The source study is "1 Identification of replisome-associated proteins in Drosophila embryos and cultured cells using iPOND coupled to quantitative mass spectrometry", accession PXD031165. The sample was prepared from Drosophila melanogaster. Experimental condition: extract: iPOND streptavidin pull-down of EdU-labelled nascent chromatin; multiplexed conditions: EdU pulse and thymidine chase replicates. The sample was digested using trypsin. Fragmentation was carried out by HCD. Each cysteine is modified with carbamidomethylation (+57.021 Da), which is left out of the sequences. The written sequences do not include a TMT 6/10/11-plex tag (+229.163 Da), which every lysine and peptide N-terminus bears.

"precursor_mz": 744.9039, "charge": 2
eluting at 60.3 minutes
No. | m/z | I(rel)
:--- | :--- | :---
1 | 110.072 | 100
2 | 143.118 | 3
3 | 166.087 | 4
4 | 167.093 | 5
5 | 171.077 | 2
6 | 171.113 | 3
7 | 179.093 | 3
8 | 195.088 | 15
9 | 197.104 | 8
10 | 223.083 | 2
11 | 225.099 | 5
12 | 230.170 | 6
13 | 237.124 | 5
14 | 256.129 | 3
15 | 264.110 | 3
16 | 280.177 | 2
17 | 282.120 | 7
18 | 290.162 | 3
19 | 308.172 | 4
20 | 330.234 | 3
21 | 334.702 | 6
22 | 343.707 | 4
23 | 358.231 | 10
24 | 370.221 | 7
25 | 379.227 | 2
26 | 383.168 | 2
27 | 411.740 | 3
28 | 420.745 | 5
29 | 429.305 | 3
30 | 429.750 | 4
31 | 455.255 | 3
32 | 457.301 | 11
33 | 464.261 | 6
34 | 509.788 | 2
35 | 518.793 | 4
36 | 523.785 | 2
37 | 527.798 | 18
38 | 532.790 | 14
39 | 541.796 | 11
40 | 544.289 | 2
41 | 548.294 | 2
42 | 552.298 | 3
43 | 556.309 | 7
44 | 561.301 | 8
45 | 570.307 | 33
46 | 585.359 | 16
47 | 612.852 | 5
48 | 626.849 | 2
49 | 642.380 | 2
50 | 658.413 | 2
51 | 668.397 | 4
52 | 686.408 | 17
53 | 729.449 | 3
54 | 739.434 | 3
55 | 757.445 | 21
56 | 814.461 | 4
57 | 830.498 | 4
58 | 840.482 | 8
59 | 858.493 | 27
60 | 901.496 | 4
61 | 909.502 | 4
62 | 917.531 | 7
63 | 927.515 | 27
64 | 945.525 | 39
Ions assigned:
ion	m/z
y(1) +F	166.087
y(2) +A	237.124
y(5) +HGI	544.289
b(1) +Q	358.231
b(2) +V	457.301
b(3) +Q	585.359
b(4) +T	686.408
b(5) +A	757.445
b(6) +T	858.493
b(7) +S	945.525
b(8)^2+ +H	541.796
b(9)^2+ +G	570.307
b(10)^2+ +I	626.849
b(4)-H2O	668.397
b(5)-H2O	739.434
b(6)-H2O	840.482
b(7)-H2O	927.515
b(8)-H2O^2+	532.790
b(9)-H2O^2+	561.301
a(1)	330.234
a(2)	429.305
a(4)	658.413
a(5)	729.449
a(6)	830.498
a(7)	917.531
int(GI-CO)	143.118
int(HG-CO)	167.093
int(GI)	171.113
int(HG)	195.088
int(SH-CO)	197.104
int(SH)	225.099
int(SHG-H2O)	264.110
int(SHG)	282.120
int(HGI)	308.172
int(TSHG)	383.168
immonium H	110.072
tag ion	230.170
Top hit: QVQTATSHGIAF [0.99]
Mods: only the fixed ones
Mass error: -0.2 ppm
Intensity explained: 80%
Measured neutral mass: 1487.793 Da
Termini: one end was not made by the enzyme
Residues whose order the peaks leave open: none